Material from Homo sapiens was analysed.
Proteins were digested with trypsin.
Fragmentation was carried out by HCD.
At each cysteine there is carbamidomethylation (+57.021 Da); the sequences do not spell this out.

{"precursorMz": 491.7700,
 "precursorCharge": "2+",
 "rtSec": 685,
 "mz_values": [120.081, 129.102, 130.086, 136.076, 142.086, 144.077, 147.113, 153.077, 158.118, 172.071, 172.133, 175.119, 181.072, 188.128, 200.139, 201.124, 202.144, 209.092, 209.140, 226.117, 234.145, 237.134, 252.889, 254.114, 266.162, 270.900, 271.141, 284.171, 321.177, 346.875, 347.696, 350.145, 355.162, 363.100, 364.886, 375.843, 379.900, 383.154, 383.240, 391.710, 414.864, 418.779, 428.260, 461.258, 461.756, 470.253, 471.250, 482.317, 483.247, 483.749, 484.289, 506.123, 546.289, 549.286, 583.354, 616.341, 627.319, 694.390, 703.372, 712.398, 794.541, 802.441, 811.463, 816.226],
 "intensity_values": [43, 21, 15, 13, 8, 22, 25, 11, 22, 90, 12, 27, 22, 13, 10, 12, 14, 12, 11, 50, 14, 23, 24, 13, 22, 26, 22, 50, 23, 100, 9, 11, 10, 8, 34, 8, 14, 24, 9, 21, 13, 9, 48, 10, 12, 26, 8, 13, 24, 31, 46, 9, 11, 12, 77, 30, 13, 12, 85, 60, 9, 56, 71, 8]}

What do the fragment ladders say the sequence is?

The neutral mass calculated from the precursor m/z 491.7700 and charge 2+ is 981.525 Da.

y ladder from the C-terminus, baseline water + proton = 19.018:
y1 147.113: +128.095 = K
y2 284.171: +137.058 = H
y3 383.240: +99.069 = V
y4 484.289: +101.049 = T
y5 583.354: +99.065 = V
y6 712.398: +129.044 = E
y7 811.463: +99.065 = V
Final y -> MH+: 171.07 = maybe G + N; order not shown

Reading from the N-terminal end, the b series starts at a proton (1.007):
b 172.071: +171.064 = maybe G + N; order not shown
b 271.141: +99.070 = V

Sequence with mass gaps: (171.064 Da)VEVTVHK.

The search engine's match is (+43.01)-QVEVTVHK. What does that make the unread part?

171.064 = (+43.01)-Q (calculated 171.064)
The whole peptide comes to 981.524 Da, against 981.525 measured.

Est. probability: 99%
Peaks accounted for: 147.113 y1, 284.171 y2, 383.240 y3, 484.289 y4, 583.354 y5, 712.398 y6, 811.463 y7, 172.071 b1, 271.141 b2, 129.102 y1-H2O, 130.086 y1-NH3, 266.162 y2-H2O, 694.390 y6-H2O, 347.696 y6-H2O(2+), 254.114 b2-NH3, 383.154 b3-NH3, 144.077 a1